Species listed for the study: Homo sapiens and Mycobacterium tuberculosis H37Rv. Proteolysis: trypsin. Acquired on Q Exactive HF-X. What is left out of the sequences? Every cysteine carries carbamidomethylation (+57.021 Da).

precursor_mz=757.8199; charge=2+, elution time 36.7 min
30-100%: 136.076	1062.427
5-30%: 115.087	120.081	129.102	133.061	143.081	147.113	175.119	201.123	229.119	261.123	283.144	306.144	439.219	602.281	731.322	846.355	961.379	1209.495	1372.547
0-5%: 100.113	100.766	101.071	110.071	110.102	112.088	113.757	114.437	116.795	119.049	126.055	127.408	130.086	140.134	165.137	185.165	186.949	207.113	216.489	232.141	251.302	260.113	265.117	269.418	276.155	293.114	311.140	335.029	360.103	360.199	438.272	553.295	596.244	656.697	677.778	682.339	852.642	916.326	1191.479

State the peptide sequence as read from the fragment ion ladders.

The precursor appears at m/z 757.8199 with charge 2+; its neutral mass is 1513.625 Da.

The y ladder begins at 19.018 (water plus a proton) and is read from the C-terminus:
y1 147.113: +128.095 = K
y2 276.155: +129.042 = E
y3 439.219: +163.064 = Y
y4 602.281: +163.062 = Y
y5 731.322: +129.041 = E
y6 846.355: +115.033 = D
y7 961.379: +115.024 = D
y8 1062.427: +101.048 = T
y9 1209.495: +147.068 = F
y10 1372.547: +163.052 = Y
End of the y ladder to MH+: 142.09 = tentatively A + A

From the N-terminus, the b series, with one proton (1.007) as its origin:
b2 143.081: +142.074 = tentatively A + A
b3 306.144: +163.063 = Y

Partial sequence: (142.074 Da)YFTDDEYYEK.

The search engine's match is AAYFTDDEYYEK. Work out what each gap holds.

AA accounts for the 142.074 gap (calc. 142.074).
Total: 1513.625 Da calculated, 1513.625 Da from the precursor.

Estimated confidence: confident
Ions assigned:
m/z 115.087: a2
m/z 120.081: Imm-F
m/z 129.102: y1-H2O
m/z 130.086: y1-NH3
m/z 136.076: Imm-Y
m/z 143.081: b2
m/z 147.113: y1
m/z 265.117: int(EY-CO)
m/z 276.155: y2
m/z 283.144: int(YF-CO)
m/z 293.114: int(EY)
m/z 306.144: b3
m/z 311.140: int(YF)
m/z 360.103: int(DDE)
m/z 439.219: y3
m/z 596.244: y9-H2O++
m/z 602.281: y4
m/z 677.778: y10-H2O++
m/z 731.322: y5
m/z 846.355: y6
m/z 961.379: y7
m/z 1062.427: y8
m/z 1191.479: y9-H2O
m/z 1209.495: y9
m/z 1372.547: y10